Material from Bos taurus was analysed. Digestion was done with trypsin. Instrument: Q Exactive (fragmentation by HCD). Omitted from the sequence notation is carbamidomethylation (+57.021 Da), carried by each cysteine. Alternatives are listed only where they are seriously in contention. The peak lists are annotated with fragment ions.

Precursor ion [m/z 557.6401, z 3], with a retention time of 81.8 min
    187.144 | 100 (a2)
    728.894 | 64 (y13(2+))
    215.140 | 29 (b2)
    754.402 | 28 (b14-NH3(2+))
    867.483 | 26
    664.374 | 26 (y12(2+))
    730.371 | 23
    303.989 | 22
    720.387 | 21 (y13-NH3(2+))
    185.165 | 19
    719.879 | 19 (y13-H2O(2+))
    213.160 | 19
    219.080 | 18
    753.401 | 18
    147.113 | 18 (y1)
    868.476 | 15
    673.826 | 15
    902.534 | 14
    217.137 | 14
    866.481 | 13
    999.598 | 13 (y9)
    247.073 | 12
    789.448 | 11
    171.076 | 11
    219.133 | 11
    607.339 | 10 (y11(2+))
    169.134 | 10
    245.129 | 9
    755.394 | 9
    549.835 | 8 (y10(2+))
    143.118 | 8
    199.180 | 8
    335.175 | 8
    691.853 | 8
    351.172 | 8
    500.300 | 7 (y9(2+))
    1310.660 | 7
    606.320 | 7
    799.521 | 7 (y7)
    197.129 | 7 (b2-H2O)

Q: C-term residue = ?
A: Residue: lysine (K).

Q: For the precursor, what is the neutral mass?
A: Subtract 1.00728 from the m/z and multiply the result by 3: 1669.898 Da.

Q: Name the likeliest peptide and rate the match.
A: TLENDVAELRAQLAK, firm

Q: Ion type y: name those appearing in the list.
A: y1, y7, y9, y10, y11, y12 and y13.

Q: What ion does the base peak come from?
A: What appears at m/z 187.144 is a2, namely the first 2 residues (TL), charge 1+, minus CO.

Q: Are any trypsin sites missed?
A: No cut occurred after R10, so the count is 1.

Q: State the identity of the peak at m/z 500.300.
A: The peak at m/z 500.300 is y9(2+): the last 9 residues (AELRAQLAK), charge 2+.